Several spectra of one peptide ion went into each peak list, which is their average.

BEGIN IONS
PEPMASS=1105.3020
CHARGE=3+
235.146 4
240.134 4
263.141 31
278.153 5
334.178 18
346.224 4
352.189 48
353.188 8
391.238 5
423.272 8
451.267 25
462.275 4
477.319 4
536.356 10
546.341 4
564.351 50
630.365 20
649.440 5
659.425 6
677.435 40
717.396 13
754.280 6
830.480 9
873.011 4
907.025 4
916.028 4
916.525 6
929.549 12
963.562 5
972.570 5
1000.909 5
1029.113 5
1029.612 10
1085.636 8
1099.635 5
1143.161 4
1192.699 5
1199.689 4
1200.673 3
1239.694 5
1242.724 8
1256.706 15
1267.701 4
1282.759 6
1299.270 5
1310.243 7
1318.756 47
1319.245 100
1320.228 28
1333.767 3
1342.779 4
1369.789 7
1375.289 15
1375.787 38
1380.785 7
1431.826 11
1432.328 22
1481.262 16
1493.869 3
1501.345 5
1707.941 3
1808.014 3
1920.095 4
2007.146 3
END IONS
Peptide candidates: {"TVLHLIPSGILREN[Deamidated]VTSIIGNGVVLSPAALMK": "good, 95%"}
Modifications: deamidation on N14
Formula: C149H257N39O43S
Share of listed intensity explained: 61%
Bonds covered: 17 of 31
Stretches of unproven order: T1-L3, P7-T16, G22-V23, P27-A28, M31-K32
Peak annotations: 240.134 internal-PAA, 278.153 y2, 391.238 y3, 423.272 a4, 451.267 b4, 462.275 y4, 477.319 internal-LHLI, 536.356 a5, 546.341 b5-H2O, 564.351 b5, 630.365 y6, 649.440 a6, 659.425 b6-H2O, 677.435 b6, 717.396 y7, 830.480 y8, 873.011 b16^2+, 916.525 b17^2+, 929.549 y9, 1000.909 y29^3+, 1029.612 b19^2+, 1085.636 y11, 1099.635 precursor-NH3^3+, 1199.689 y12, 1200.673 y12 isotope, 1239.694 y13-NH3, 1242.724 b24^2+, 1256.706 y13, 1299.270 b25^2+, 1310.243 y26-H2O^2+, 1319.245 y26^2+, 1333.767 b26-H2O^2+, 1342.779 b26^2+, 1369.789 y14, 1375.787 y27^2+, 1432.328 y28^2+

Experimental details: This sample is of Escherichia coli origin. Tandem mass spectra were obtained by HCD.